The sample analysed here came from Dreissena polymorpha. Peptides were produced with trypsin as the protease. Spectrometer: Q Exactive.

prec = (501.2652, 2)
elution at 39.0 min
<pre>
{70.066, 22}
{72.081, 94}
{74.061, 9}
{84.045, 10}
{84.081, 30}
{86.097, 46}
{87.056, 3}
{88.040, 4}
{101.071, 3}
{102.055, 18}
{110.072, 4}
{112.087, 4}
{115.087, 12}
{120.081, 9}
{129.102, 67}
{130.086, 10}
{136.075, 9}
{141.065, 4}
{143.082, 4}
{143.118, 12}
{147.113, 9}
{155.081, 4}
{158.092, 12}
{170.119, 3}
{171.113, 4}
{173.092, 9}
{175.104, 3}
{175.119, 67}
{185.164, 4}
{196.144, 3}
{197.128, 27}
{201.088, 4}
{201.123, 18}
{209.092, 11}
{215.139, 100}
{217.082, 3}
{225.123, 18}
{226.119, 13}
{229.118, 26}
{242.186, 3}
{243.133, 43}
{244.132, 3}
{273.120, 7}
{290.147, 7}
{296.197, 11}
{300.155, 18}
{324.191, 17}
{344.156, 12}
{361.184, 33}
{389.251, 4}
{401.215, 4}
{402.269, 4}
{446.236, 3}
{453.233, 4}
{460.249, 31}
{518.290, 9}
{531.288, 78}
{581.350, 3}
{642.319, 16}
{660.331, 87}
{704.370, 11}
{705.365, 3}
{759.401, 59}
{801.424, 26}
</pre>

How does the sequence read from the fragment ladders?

Precursor record: m/z 501.2652 | charge 2+ | neutral mass 1000.516 Da.

The y series goes from the C-terminus, and its starting value is water plus a proton (19.018):
y1 175.119: +156.101 = R
y2 290.147: +115.028 = D
y3 361.184: +71.037 = A
y4 460.249: +99.065 = V
y5 531.288: +71.039 = A
y6 660.331: +129.043 = E
y7 759.401: +99.070 = V
Whole peptide (MH+) minus the last y ion: 242.12 = a mass that would fit E + L/I, or K + N

Together the steps give [gap 242.12]VEAVADR, with each open stretch written as its mass.

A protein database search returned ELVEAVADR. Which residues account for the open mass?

The gap of 242.12 is EL, calculated 242.127.
Calculated mass 1000.519 Da; observed 1000.516 Da.

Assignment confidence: 0.99
Fragment annotation: 215.139 (a2); 72.081 (immonium V); 660.331 (y6); 531.288 (y5); 175.119 (y1); 759.401 (y7); 86.097 (immonium L/I); 243.133 (b2); 361.184 (y3); 460.249 (y4); 229.118 (internal VE); 102.055 (a1); 300.155 (internal VEA); 225.123 (b2-H2O); 201.123 (internal VE-CO); 324.191 (b3-H2O); 642.319 (y6-H2O); 143.118 (internal AV-CO); 344.156 (y3-NH3); 158.092 (y1-NH3); 84.045 (immonium E-H2O); 173.092 (internal EA-CO); 290.147 (y2); 273.120 (y2-NH3); 201.088 (internal EA); 171.113 (internal AV); 453.233 (b4-H2O); 88.040 (immonium D); 112.087 (immonium R-NH3)